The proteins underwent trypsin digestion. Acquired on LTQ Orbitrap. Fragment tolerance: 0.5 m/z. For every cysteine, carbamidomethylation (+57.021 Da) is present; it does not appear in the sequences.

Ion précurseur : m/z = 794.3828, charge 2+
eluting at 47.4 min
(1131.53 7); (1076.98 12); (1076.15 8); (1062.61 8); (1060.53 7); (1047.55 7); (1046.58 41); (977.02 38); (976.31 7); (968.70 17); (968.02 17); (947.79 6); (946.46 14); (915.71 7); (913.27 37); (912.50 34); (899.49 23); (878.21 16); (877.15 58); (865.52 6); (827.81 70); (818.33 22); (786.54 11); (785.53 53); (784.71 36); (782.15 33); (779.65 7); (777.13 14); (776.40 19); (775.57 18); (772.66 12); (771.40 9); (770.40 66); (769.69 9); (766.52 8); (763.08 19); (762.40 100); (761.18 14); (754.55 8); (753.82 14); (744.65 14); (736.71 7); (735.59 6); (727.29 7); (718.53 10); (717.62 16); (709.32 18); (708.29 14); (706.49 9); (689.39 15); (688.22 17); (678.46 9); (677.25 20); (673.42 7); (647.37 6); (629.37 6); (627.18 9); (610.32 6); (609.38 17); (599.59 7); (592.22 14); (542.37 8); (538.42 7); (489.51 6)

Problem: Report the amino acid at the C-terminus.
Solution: Arginine, written R.

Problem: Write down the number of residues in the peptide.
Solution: It contains 13 residues.

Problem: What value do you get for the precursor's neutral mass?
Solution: The expression (m/z − 1.00728) × 2 evaluates to 1586.751 Da.

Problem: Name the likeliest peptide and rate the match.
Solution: VAM[Oxidation]SHFEPSEYIR[Label:13C(6)]
Reliability: confident, 99%

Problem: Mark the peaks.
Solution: {"b5": 542.37, "y5": 673.42, "y11++": 709.32, "y6": 770.40, "y6 13C": 771.40, "parent-H2O++": 785.53, "b7": 818.33, "y7": 899.49, "y8": 1046.58, "y8 13C": 1047.55, "b10": 1131.53}